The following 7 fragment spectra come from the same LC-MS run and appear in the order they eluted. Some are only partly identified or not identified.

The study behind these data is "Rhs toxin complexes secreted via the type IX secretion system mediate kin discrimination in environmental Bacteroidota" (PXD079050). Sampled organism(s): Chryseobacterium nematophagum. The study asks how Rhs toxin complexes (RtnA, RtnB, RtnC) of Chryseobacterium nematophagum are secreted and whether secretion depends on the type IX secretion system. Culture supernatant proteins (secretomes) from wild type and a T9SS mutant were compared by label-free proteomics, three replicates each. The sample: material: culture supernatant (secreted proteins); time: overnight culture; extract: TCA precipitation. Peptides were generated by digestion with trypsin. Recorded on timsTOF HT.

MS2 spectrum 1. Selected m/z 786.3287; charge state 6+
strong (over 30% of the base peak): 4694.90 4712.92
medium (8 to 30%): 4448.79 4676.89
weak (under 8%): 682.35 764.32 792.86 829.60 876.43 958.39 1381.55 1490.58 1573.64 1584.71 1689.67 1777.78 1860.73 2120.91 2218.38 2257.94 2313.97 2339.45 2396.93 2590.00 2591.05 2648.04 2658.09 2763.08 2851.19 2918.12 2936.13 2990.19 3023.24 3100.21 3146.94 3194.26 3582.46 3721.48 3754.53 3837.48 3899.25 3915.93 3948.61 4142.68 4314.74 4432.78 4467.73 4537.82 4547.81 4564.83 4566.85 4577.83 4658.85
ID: no peptide assigned

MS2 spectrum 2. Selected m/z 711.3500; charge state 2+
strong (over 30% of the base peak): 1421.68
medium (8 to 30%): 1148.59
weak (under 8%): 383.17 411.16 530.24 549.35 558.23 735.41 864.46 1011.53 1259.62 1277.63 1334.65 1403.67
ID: SLQDNADIKDFR
How sure: uncertain
Not ruled out: -
Annotated peaks:
864.46	y7
1334.65	y11

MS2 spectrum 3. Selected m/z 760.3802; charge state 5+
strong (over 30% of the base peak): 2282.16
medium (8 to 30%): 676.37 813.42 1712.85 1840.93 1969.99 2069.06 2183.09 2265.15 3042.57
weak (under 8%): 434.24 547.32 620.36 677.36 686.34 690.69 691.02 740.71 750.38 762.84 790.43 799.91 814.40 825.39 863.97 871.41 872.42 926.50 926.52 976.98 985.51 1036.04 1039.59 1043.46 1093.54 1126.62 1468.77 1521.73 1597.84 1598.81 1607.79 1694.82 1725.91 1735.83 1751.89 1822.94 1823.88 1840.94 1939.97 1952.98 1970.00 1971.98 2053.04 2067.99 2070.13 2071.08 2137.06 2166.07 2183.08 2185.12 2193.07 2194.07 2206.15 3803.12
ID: none found

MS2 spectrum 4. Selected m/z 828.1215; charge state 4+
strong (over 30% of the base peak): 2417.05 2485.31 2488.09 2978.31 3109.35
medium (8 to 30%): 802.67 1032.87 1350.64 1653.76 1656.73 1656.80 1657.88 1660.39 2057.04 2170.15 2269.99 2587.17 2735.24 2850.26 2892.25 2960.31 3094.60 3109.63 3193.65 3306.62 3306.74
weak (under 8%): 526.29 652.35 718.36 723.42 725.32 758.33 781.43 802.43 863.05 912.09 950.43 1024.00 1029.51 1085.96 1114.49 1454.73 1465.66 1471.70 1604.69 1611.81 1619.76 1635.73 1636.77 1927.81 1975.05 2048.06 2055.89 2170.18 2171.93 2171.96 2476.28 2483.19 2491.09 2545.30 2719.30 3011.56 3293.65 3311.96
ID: no confident match
A peptide near this m/z would explain some peaks: TVMENFVAFVDKC[+57.0215]C[+57.0215]AADDKEAC[+57.0215]FAVEGPK (4+), giving y12 1350.64, y13 1465.66, y17 1927.81, y18 2055.89, y20 2269.99, y21 2417.05, y22 2488.09, y23 2587.17

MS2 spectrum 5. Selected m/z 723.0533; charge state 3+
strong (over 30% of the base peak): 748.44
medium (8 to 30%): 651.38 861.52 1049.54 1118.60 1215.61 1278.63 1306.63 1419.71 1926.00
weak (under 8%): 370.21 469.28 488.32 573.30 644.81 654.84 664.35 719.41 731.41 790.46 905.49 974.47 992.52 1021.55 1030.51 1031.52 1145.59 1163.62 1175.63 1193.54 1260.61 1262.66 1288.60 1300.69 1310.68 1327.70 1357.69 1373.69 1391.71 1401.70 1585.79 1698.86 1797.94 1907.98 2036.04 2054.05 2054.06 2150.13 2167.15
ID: unidentified

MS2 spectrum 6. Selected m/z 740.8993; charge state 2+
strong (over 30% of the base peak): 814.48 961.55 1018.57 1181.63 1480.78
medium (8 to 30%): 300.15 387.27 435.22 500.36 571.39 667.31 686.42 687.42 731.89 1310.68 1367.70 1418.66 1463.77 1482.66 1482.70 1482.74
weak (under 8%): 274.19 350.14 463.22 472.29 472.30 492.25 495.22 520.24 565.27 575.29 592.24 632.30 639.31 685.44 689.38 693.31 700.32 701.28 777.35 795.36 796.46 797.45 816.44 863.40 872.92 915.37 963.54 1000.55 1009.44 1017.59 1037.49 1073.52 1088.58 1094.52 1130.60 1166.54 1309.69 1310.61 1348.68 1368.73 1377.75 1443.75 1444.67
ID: no peptide assigned

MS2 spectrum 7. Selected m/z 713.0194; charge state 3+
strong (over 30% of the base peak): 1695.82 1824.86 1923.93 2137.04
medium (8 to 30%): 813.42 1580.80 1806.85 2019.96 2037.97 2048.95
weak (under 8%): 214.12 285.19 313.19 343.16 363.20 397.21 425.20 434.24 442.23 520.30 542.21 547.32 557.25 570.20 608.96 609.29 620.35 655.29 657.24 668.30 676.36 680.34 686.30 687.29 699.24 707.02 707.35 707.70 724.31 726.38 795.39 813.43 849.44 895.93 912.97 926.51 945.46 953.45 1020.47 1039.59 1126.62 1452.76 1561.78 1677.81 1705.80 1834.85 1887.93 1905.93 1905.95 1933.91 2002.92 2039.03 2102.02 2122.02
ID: no confident match